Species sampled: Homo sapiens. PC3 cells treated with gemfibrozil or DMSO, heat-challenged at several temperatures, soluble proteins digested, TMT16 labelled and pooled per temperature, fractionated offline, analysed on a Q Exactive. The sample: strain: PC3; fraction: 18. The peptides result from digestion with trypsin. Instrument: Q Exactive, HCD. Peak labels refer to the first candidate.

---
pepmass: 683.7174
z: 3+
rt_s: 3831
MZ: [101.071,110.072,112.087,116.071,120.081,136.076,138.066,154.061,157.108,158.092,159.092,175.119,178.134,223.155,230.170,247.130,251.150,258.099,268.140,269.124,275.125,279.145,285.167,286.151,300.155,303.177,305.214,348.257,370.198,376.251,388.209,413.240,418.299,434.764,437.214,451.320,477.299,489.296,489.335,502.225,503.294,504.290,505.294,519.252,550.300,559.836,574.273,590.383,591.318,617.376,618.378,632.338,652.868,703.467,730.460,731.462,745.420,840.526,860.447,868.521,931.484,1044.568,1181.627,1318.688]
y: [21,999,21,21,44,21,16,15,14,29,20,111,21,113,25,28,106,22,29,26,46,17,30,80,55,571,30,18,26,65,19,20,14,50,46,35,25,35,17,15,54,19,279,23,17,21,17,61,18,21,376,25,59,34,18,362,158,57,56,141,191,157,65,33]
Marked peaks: 175.119: y1 +R, 303.177: y2 +Q, 519.252: y4 +TD, 632.338: y5 +L, 745.420: y6 +L, 860.447: y7 +D, 931.484: y8 +A, 1044.568: y9 +L, 1181.627: y10 +H, 591.318: y10++, 1318.688: y11 +H, 376.251: b1 +[TMTpro]-A, 505.294: b2 +E, 618.378: b3 +I, 731.462: b4 +I, 868.521: b5 +H, 434.764: b5++, 503.294: b6++ +H, 559.836: b7++ +L, 652.868: b9++ +AD, 157.108: y1-H2O, 158.092: y1-NH3, 285.167: y2-H2O, 286.151: y2-NH3, 502.225: y4-NH3, 348.257: a1, 477.299: a2, 590.383: a3, 703.467: a4, 840.526: a5, 223.155: internal IH-CO, 247.130: internal HH-CO, 251.150: internal IH, 275.125: internal HH, 300.155: internal LAD, 388.209: internal IHH, 413.240: internal LADL, 437.214: internal HLAD, 101.071: imm(Q), 110.072: imm(H), 112.087: imm(R-NH3), 305.214: cleaved tag
Putative peptide: [TMTpro]-AEIIHHLADLLTDQR 99%
Monoisotopic mass: 2048.1339 Da; Matched intensity: 90%; Protein: Delta-1-pyrroline-5-carboxylate synthase (ALDH18A1, P54886); Residues: 386-400; Taxon: Homo sapiens